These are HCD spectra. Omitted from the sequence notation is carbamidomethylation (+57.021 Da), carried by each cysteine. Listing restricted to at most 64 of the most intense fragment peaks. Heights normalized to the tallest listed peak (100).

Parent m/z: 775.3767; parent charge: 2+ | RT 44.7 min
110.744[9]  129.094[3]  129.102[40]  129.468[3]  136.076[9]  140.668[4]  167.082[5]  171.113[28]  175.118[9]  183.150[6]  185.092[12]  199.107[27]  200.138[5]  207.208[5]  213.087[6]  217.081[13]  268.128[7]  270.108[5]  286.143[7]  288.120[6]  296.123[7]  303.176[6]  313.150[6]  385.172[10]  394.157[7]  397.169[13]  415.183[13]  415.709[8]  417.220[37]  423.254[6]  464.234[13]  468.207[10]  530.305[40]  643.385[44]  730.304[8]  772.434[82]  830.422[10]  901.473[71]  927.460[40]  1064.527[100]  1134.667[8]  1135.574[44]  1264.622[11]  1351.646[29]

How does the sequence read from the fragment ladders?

The precursor at m/z 775.3767 with charge 2+ has a neutral mass of 1548.739 Da.

y series, reading in from the C-terminus, initial value water plus a proton (19.018):
y1 175.118: +156.100 = R
y2 303.176: +128.058 = Q
y3 417.220: +114.044 = N
y4 530.305: +113.085 = L/I
y5 643.385: +113.080 = L/I
y6 772.434: +129.049 = E
y7 901.473: +129.039 = E
y8 1064.527: +163.054 = Y
y9 1135.574: +71.047 = A
y10 1264.622: +129.048 = E
y11 1351.646: +87.024 = S
MH+ minus the last y ion: 198.10 = tentatively P + T, order unknown

b series, read from the N-terminus, starting from a proton (1.007):
b2 199.107: +198.100 = tentatively P + T, order unknown
b3 286.143: +87.036 = S
b4 415.183: +129.040 = E

Combined: [198.100]SEAYEELLNQR. These steps give only the mass of each gap. Any L could be I.

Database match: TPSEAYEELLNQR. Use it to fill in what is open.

TP accounts for the 198.100 gap (calc. 198.100).
The peptide's calculated mass is 1548.742 Da.

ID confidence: 0.99
Ions assigned: 136.076 -> imm. Y, 167.082 -> internal PS-H2O, 171.113 -> a2, 175.118 -> y1, 185.092 -> internal PS, 199.107 -> b2, 217.081 -> internal SE, 268.128 -> b3-H2O, 270.108 -> internal SEA-H2O, 286.143 -> b3, 288.120 -> internal SEA, 303.176 -> y2, 385.172 -> internal PSEA, 397.169 -> b4-H2O, 415.183 -> b4, 417.220 -> y3, 468.207 -> b5-H2O, 530.305 -> y4, 643.385 -> y5, 772.434 -> y6, 901.473 -> y7, 1064.527 -> y8, 1135.574 -> y9, 1264.622 -> y10, 1351.646 -> y11